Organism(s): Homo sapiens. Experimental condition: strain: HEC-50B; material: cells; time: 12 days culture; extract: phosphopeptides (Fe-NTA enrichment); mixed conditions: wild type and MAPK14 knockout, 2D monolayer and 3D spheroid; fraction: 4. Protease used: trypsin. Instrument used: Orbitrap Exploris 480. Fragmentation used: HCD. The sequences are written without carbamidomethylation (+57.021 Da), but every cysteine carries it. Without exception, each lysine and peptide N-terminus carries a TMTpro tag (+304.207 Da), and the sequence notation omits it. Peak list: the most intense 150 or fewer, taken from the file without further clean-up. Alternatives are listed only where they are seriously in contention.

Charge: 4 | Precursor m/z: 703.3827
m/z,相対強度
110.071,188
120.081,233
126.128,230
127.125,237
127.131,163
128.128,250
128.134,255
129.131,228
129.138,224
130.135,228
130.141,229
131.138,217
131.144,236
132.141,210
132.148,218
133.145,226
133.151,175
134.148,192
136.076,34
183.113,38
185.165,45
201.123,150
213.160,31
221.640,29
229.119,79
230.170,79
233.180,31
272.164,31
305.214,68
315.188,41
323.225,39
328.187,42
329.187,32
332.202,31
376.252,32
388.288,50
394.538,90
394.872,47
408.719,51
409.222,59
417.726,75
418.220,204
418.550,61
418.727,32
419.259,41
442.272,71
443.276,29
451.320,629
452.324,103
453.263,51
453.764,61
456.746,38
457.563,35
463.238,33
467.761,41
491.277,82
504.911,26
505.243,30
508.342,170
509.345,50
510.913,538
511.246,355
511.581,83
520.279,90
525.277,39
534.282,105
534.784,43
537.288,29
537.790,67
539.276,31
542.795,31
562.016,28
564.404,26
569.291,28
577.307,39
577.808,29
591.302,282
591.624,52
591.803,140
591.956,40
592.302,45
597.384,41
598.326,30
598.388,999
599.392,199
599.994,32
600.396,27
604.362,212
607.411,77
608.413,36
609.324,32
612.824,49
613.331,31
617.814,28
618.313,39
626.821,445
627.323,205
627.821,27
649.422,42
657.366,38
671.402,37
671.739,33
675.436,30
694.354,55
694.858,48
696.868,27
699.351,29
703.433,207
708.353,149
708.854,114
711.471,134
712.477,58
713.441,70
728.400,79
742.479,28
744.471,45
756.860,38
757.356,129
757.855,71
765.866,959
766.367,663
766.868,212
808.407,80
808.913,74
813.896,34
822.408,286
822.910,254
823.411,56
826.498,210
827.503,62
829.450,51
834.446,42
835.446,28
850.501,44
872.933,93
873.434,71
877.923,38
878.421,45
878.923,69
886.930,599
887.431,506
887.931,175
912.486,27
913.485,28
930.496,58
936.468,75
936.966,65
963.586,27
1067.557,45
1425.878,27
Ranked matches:
* NTHATTHNAYDLEVIDIFK | almost certain, 99%
Mods: only the fixed ones | Elemental formula: C114[13C]14H198N28[15N]4O38 | Error: +4.3 ppm | Matched intensity: 81% | Protein: Poly [ADP-ribose] polymerase 1 (PARP1, P09874) | Position in protein: 820-838 | Species: Homo sapiens
Peak identities: Imm-H 110.07, Imm-F 120.08, reporter 126.13, reporter 127.13, reporter 127.13, reporter 128.13, reporter 128.13, reporter 129.13, reporter 129.14, reporter 130.14, reporter 130.14, reporter 131.14, reporter 131.14, reporter 132.14, reporter 132.15, reporter 133.15, reporter 133.15, reporter 134.15, Imm-Y 136.08, int VI-CO 185.17, int DL-CO 201.12, int VI 213.16, int DL 229.12, whole tag 305.21, int VID 328.19, b8³⁺ 394.54, b8³⁺ iso1 394.87, b9³⁺ 418.22, b1 419.26, y1 451.32, y1 iso1 452.32, b6-H2O²⁺ 456.75, b11³⁺ 510.91, b11³⁺ iso1 511.25, b11³⁺ iso2 511.58, b7-H2O²⁺ 525.28, b7²⁺ 534.28, b7²⁺ iso1 534.78, b8²⁺ 591.30, b13³⁺ 591.62, b8²⁺ iso1 591.80, b13³⁺ iso1 591.96, b8²⁺ iso2 592.30, y2 598.39, y2 iso1 599.39, y2 iso2 600.40, b9-H2O²⁺ 617.81, b9-NH3²⁺ 618.31, b9²⁺ 626.82, b9²⁺ iso1 627.32, b9²⁺ iso2 627.82, b3 657.37, b10-H2O²⁺ 699.35, b10²⁺ 708.35, b10²⁺ iso1 708.85, y3 711.47, y3 iso1 712.48, b4 728.40, b11-H2O²⁺ 756.86, b11-NH3²⁺ 757.36, b11-NH3²⁺ iso1 757.86, b11²⁺ 765.87, b11²⁺ iso1 766.37, b11²⁺ iso2 766.87, b12-NH3²⁺ 813.90, b12²⁺ 822.41, b12²⁺ iso1 822.91, b12²⁺ iso2 823.41, y4 826.50, y4 iso1 827.50, b5 829.45, b13-H2O²⁺ 877.92, b13-NH3²⁺ 878.42, b13-NH3²⁺ iso1 878.92, b13²⁺ 886.93, b13²⁺ iso1 887.43, b13²⁺ iso2 887.93, b6-H2O 912.49, b6-H2O iso1 913.49, b6 930.50, b14²⁺ 936.47, b14²⁺ iso1 936.97, b7 1067.56